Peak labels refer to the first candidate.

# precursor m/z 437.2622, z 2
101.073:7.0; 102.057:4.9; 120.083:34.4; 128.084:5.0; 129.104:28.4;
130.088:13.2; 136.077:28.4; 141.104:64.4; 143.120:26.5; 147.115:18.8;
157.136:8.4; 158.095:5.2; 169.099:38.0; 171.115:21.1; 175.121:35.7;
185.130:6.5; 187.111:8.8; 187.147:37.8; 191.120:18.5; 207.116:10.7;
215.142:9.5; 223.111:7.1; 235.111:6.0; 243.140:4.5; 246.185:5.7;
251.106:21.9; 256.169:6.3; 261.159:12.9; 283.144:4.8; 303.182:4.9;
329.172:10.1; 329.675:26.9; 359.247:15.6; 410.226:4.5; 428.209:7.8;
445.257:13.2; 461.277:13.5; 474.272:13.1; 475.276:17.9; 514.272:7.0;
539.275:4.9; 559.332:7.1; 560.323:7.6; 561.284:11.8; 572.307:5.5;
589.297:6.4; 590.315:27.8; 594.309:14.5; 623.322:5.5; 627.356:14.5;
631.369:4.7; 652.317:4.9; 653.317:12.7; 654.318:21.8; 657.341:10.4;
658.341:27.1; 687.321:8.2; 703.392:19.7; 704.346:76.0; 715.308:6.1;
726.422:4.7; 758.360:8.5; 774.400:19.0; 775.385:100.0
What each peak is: immonium E at 102.06 | y1-H2O at 129.10 | y1-NH3 at 130.09 | a2 at 143.12 | y1 at 147.12 | b2 at 171.12 | y2 at 261.16 | y4 at 461.28 | y5-H2O at 572.31 | y5 at 590.32 | y6 at 703.39
Sequence: VAIETVNK (good, 90%)
Modified residues: none | Calculated monoisotopic mass: 872.4967 Da | Mass error: +15.0 ppm | Bonds covered: 5 of 7 | Protein match: DnaD domain protein (KII88_01965, A0AB35FXR4) | Protein's organism: Leuconostoc gelidum | Precursor neutral mass: 872.510 Da | Order not shown by the fragments: V1-A2, T5-V6

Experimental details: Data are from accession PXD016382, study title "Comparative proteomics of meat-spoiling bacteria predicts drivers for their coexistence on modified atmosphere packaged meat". Recorded for this sample: material: bacterial cells; medium: meat simulation medium; time: exponential growth phase. The peptides come from proteins digested with trypsin. The fragmentation method was HCD, and the measurements were made on Q Exactive HF-X.